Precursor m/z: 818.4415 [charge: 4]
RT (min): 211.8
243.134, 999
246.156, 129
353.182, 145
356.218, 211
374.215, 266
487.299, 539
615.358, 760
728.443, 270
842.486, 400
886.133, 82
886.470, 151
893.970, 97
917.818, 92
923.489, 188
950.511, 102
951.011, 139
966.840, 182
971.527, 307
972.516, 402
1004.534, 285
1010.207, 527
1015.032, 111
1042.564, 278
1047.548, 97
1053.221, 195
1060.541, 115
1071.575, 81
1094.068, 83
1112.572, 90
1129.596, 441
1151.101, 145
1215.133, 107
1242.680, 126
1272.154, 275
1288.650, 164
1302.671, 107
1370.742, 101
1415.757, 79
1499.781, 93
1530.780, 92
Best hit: LELFTQERGEVLDKLEQLSAENLQLQAR
Estimated confidence: very high
Alternatives: none
Monoisotopic mass: 3269.7256 Da | Matched intensity: 83% | Backbone bonds with an ion: 19 of 27 | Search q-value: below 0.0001 | Protein match: Protein lava lamp (lva, Q8MSS1) | Position in protein: 669-696 | Order not fixed by the main ion series: T5-V11, K14-L15, A27-R28
Fragment matches: b2 at 243.13, y2 at 246.16, b3 at 356.22, y3 at 374.22, y4 at 487.30, y5 at 615.36, y6 at 728.44, y7 at 842.49, b23^3 at 886.13, b23^3+i at 886.47, y24^3 at 923.49, b16^2 at 951.01, y8 at 971.53, y25^3 at 972.52, y26^3 at 1010.21, b17^2 at 1015.03, y9 at 1042.56, y27^3 at 1053.22, b18^2 at 1071.58, y10-NH3 at 1112.57, y10 at 1129.60, b21^2 at 1215.13, y11 at 1242.68, b22^2 at 1272.15, b11 at 1302.67, y12 at 1370.74, b12 at 1415.76, y13 at 1499.78, b13 at 1530.78

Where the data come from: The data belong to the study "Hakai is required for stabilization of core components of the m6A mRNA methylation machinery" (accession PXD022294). The biological source of the sample is Drosophila melanogaster. Experimental condition: strain: S2R+; material: cells; genotype: control knockdown (lacZ dsRNA). Proteins were subjected to digestion with trypsin. Acquisition: HCD on Q Exactive Plus.